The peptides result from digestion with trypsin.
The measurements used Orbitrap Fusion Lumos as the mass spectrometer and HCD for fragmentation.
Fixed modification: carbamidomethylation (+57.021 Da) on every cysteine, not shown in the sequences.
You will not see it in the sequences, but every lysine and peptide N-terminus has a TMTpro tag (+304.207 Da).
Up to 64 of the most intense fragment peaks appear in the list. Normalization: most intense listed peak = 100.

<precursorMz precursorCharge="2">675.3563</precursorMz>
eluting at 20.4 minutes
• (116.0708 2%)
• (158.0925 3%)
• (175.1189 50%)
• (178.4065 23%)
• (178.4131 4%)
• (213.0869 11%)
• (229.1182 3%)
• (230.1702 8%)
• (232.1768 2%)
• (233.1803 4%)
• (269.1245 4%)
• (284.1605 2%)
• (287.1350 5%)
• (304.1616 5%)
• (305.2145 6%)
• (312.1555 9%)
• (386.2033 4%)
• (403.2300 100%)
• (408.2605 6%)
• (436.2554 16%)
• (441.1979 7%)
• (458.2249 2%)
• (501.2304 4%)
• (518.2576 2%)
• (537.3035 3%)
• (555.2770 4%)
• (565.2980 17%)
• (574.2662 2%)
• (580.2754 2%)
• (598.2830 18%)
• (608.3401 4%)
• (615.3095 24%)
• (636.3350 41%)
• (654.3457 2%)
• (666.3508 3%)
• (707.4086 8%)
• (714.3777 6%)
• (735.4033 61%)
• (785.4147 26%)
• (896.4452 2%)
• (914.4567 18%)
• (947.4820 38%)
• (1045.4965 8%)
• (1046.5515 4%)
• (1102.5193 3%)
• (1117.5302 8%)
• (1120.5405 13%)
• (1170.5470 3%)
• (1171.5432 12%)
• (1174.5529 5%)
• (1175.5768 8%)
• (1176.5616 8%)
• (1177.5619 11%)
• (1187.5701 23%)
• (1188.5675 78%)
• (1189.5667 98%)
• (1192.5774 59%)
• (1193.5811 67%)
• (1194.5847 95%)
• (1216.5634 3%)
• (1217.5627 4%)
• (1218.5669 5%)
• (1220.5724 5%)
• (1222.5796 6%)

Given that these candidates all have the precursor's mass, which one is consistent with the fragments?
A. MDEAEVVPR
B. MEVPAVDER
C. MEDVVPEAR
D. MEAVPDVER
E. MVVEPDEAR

Answer: D

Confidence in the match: near certain, 99%
Fragment assignments: 158.0925 [y1-NH3], 175.1189 [y1], 213.0869 [internal PD], 229.1182 [internal VE], 287.1350 [y2-NH3], 304.1616 [y2], 305.2145 [intact tag], 312.1555 [internal VPD], 386.2033 [y3-NH3], 403.2300 [y3], 408.2605 [a1], 436.2554 [b1], 441.1979 [internal PDVE], 501.2304 [y4-NH3], 518.2576 [y4], 537.3035 [a2], 565.2980 [b2], 598.2830 [y5-NH3], 608.3401 [a3], 615.3095 [y5], 636.3350 [b3], 666.3508 [precursor-H2O++], 707.4086 [a4], 714.3777 [y6], 735.4033 [b4], 785.4147 [y7], 896.4452 [y8-H2O], 914.4567 [y8], 947.4820 [b6], 1046.5515 [b7]